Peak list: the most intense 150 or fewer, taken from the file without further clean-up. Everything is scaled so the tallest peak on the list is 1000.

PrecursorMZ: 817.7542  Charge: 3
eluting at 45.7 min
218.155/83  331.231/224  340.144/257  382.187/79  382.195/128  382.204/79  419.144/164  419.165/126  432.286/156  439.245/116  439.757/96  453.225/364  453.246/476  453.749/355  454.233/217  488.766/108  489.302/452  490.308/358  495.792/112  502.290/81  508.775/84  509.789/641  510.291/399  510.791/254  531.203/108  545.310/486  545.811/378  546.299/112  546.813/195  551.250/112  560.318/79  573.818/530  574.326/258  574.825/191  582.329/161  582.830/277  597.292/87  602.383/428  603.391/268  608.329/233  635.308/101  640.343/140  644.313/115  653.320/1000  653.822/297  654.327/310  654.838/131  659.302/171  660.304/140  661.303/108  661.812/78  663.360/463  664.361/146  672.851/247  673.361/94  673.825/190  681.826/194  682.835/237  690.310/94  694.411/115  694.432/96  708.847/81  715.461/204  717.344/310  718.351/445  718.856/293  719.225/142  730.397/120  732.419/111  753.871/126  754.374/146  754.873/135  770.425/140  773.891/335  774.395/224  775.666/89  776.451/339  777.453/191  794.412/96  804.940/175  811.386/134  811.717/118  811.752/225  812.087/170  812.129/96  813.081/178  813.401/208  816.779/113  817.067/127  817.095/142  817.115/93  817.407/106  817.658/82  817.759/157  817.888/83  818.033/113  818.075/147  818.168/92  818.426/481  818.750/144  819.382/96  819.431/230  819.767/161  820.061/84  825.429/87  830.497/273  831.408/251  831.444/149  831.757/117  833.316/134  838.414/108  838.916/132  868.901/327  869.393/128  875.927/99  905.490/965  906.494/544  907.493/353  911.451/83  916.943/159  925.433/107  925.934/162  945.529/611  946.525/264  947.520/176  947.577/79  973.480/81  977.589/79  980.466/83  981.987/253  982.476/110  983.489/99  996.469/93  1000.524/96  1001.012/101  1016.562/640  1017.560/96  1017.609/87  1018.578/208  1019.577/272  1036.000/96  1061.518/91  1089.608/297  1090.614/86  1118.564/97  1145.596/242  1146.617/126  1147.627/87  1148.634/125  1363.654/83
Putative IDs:
  AMHIPIIELAGC[Carbamidomethyl]EADDLIGTIAK: 0.99
Modifications: carbamidomethylation on C12; Calculated mass: 2450.2549 Da; Mass error: -5.8 ppm; Explained intensity: 60%; Bond coverage: 17 of 22; Order not shown by the fragments: A1-H3, P5-I6, I21-K23
What each peak is: y3 = 331.231, y4 = 432.286, y5 = 489.302, y6 = 602.383, y7 = 715.461, y8 = 830.497, y9 = 945.529, y10 = 1016.562, y10(2+) = 508.775, y11 = 1145.596, y12(2+) = 653.320, y13(2+) = 681.826, y14(2+) = 717.344, y15(2+) = 773.891, y16(2+) = 838.414, b3 = 340.144, b4 = 453.225, b6 = 663.360, b7 = 776.451, b8 = 905.490, b8(2+) = 453.246, b9 = 1018.578, b9(2+) = 509.789, b10 = 1089.608, b10(2+) = 545.310, b11 = 1146.617, b11(2+) = 573.818, b13(2+) = 718.351, b14(2+) = 753.871, b15(2+) = 811.386, b16(2+) = 868.901, b17(2+) = 925.433, b18(2+) = 981.987, y12-H2O(2+) = 644.313, y14-NH3(2+) = 708.847, parent-H2O(3+) = 811.752, parent(3+) = 817.759, int(MHI) = 382.187, b8(2+) 13C = 453.749, b4 13C = 454.233, b9(2+) 13C = 510.291, b9(2+) 13C2 = 510.791, b10(2+) 13C = 545.811, y6 13C = 603.391, y12(2+) 13C = 653.822, y12(2+) 13C2 = 654.327, b6 13C = 664.361, b13(2+) 13C = 718.856, b14(2+) 13C = 754.374, b14(2+) 13C2 = 754.873, y15(2+) 13C = 774.395, b7 13C = 777.453, parent-H2O(3+) 13C = 812.087, y16(2+) 13C = 838.916, b8 13C = 906.494, b8 13C2 = 907.493, b17(2+) 13C = 925.934, y9 13C = 946.525, y9 13C2 = 947.520, y10 13C = 1017.560, b10 13C = 1090.614, b11 13C = 1147.627

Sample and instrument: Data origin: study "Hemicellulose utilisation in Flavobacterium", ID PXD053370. Species sampled: Flavobacterium sp. F52. Sample details: strain: DSM2064 (UW101); material: whole cells; medium: minimal A medium with xyloglucan. Protein cleavage by trypsin. Measurements were performed with Orbitrap Fusion as the instrument.